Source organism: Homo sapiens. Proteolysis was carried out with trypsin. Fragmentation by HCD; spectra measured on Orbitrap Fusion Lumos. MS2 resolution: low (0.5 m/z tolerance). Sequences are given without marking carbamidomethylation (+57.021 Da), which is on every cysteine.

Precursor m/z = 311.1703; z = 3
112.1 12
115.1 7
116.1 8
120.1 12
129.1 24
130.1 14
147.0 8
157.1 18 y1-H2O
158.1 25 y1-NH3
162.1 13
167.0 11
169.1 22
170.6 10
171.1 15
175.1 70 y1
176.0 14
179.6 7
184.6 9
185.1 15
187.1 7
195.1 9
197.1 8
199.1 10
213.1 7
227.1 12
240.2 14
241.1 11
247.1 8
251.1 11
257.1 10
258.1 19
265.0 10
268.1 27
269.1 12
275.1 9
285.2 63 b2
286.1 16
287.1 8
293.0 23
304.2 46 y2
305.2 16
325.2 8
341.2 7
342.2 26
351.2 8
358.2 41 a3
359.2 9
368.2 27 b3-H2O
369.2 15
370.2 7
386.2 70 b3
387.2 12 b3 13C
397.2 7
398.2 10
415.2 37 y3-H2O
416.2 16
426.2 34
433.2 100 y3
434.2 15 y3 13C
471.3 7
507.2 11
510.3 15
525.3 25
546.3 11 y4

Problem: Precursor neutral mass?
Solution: First m/z − 1.00728, then × 3: 930.489 Da.

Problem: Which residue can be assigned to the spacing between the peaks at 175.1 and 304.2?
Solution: A difference of 129.1 is observed; it matches glutamate (E), residue mass 129.0.

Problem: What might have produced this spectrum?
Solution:
  RQTIEER, probability 98%

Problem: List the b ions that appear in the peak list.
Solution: b2 and b3.